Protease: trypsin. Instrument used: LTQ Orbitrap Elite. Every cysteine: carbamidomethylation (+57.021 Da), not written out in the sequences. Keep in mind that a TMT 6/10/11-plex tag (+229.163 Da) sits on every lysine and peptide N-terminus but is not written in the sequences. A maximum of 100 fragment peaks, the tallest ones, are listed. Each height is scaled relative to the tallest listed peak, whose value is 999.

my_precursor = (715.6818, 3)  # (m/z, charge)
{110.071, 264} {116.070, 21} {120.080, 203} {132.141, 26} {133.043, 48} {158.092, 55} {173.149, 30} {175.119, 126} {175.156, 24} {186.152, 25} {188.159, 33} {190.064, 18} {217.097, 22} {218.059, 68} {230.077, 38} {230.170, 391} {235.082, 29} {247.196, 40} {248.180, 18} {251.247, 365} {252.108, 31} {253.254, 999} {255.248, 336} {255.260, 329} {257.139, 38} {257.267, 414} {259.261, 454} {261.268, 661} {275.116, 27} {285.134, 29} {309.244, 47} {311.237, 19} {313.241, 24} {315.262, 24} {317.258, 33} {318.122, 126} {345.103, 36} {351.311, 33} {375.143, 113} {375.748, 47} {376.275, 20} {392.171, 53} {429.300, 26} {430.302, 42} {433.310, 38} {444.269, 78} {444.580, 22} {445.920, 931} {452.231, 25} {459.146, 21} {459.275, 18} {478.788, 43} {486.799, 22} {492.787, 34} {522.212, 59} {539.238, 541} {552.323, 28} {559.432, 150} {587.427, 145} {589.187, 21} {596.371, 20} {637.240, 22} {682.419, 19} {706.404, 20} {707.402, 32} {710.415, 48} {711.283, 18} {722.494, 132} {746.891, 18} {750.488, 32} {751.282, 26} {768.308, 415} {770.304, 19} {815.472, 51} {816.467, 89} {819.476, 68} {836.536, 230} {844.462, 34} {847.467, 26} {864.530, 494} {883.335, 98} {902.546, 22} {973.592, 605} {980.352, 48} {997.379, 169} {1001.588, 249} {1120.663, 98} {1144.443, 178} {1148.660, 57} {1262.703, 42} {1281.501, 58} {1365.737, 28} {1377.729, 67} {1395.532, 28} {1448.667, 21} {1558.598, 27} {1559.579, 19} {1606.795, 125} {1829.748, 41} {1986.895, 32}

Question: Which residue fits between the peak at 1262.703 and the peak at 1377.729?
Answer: The separation is 115.026, consistent with aspartate (D) at residue mass 115.027.

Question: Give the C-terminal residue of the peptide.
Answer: Arginine, R.

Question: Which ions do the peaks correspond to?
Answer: 175.119 is y(1) +R | 392.171 is y(3) +GC | 539.238 is y(4) +F | 711.283 is y(6) +GD | 768.308 is y(7) +G | 883.335 is y(8) +D | 997.379 is y(9) +N | 1144.443 is y(10) +F | 1281.501 is y(11) +H | 1395.532 is y(12) +N | 1558.598 is y(13) +Y | 587.427 is b(1) +K | 750.488 is b(2) +Y | 375.748 is b(2)++ | 864.530 is b(3) +N | 1001.588 is b(4) +H | 1148.660 is b(5) +F | 1262.703 is b(6) +N | 1377.729 is b(7) +D | 1606.795 is b(10) +GGD | 158.092 is y(1)-NH3 | 318.122 is y(2)-NH3 | 375.143 is y(3)-NH3 | 522.212 is y(4)-NH3 | 637.240 is y(5)-NH3 | 751.282 is y(7)-NH3 | 980.352 is y(9)-NH3 | 492.787 is b(4)-NH3++ | 559.432 is a(1) | 722.494 is a(2) | 836.536 is a(3) | 973.592 is a(4) | 1120.663 is a(5) | 230.077 is int DGG | 345.103 is int DGGD | 110.071 is immonium H | 120.080 is immonium F | 133.043 is immonium C(cam) | 230.170 is cleaved tag

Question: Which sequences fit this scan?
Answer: KYNHFNDGGDFGCR (firm)

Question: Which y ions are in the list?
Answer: y1, y3, y4, y6, y7, y8, y9, y10, y11, y12 and y13.

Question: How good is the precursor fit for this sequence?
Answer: Against the calculated m/z of 715.6827, the error is -1.3 ppm.